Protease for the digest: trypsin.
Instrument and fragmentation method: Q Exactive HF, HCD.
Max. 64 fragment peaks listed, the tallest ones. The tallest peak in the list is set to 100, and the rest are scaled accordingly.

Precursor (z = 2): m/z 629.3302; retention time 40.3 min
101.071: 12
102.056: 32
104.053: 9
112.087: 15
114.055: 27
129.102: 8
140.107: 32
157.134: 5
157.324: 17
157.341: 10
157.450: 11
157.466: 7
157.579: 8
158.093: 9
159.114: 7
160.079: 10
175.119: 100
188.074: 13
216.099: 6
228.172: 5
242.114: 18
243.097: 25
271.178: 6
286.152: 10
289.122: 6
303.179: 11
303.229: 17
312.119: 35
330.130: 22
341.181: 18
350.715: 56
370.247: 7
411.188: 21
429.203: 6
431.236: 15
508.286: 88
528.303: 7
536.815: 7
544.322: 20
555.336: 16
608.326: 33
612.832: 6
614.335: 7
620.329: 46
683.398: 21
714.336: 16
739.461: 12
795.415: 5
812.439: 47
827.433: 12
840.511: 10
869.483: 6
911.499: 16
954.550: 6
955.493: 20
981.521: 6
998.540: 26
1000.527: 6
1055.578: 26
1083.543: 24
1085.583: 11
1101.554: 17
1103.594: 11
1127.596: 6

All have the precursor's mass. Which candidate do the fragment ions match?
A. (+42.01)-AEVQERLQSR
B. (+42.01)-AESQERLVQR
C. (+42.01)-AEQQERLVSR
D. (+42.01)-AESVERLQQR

Answer: D

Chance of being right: 0.99
Peak annotations: 101.07 = Q immonium, 102.06 = E immonium, 112.09 = R-NH3 immonium, 114.06 = b1, 158.09 = y1-NH3, 175.12 = y1, 243.10 = b2, 286.15 = y2-NH3, 303.18 = y2, 312.12 = b3-H2O, 330.13 = b3, 350.72 = y5²⁺, 411.19 = b4-H2O, 429.20 = b4, 431.24 = y3, 508.29 = y8²⁺, 544.32 = y4, 620.33 = parent-H2O²⁺, 683.40 = y5-NH3, 714.34 = b6, 812.44 = y6-NH3, 827.43 = b7, 911.50 = y7-NH3, 955.49 = b8, 998.54 = y8-NH3, 1083.54 = b9